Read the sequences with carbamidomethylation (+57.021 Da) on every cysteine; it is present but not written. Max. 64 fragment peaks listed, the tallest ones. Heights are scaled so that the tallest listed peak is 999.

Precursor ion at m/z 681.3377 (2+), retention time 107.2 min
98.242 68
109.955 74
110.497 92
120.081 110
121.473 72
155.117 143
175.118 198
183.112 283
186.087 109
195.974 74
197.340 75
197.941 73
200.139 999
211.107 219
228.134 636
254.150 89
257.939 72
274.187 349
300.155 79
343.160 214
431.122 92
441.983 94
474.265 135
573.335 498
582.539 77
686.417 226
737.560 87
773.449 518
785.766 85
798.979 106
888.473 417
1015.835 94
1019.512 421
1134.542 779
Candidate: NLDMDSIVAEVR 0.99
Modifications: none
Error: -3.5 ppm
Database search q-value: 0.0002
Identified fragments:
- y1 +R, 175.118
- y2 +V, 274.187
- y4 +AE, 474.265
- y5 +V, 573.335
- y6 +I, 686.417
- y7 +S, 773.449
- y8 +D, 888.473
- y9 +M, 1019.512
- y10 +D, 1134.542
- b2 +NL, 228.134
- b3 +D, 343.160
- b2-NH3, 211.107
- a2, 200.139
- internal-VAE, 300.155

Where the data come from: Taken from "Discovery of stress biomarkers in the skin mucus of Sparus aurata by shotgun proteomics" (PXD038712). Sample organism: Sparus aurata. Recorded for this sample: material: skin mucus; treatment: hypoxia. Digestion was done with trypsin. Measurements were performed with Q Exactive as the instrument.